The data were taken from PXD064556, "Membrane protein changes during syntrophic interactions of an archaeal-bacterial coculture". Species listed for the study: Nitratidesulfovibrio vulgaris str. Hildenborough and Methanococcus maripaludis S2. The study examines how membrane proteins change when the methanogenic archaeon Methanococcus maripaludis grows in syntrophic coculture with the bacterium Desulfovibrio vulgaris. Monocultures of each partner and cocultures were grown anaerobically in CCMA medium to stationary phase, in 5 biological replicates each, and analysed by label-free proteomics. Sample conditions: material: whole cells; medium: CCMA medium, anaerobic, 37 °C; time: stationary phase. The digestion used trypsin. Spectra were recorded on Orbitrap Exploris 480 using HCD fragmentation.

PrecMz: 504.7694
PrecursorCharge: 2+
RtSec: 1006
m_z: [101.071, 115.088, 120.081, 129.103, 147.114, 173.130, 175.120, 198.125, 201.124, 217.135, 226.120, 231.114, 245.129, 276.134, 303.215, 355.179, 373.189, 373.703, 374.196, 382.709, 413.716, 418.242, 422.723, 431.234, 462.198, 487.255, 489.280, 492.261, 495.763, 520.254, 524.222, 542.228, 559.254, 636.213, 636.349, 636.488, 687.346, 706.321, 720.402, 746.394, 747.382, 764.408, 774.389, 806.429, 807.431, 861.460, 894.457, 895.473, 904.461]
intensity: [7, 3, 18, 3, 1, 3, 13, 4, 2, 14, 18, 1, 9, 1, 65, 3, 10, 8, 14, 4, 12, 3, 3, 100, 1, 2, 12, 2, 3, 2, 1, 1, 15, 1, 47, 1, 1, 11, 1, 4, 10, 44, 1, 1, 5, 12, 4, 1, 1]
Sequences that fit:
* FPQFADKR	confident, 99%
PTMs: none; Chemical formula: C47H69N13O12; Theoretical neutral mass: 1007.5189 Da; Precursor mass error: +5.3 ppm; Share of listed intensity explained: 91%; Bond coverage: 7 of 7; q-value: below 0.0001; Source protein: Oligopeptide/dipeptide ABC transporter, periplasmic oligopeptide/dipeptide-binding protein (DVU_0169, Q72FP4); Position in protein: 285-292; Precursor neutral mass: 1007.524 Da; Order not shown by the fragments: none
Fragment annotation: imm. Q (101.071); imm. F (120.081); y1 (175.120); internal PQ-CO (198.125); a2 (217.135); internal PQ (226.120); b2 (245.129); internal QF (276.134); y2 (303.215); b3-H2O (355.179); b3 (373.189); y6-H2O²⁺ (373.703); y6-NH3²⁺ (374.196); y6²⁺ (382.709); y3 (418.242); y7-NH3²⁺ (422.723); y7²⁺ (431.234); internal QFAD (462.198); y4 (489.280); a4 (492.261); precursor-H2O²⁺ (495.763); b4 (520.254); internal PQFAD (559.254); y5 (636.349); internal PQFADK (687.346); b6 (706.321); y6-H2O (746.394); y6-NH3 (747.382); y6 (764.408); y7 (861.460)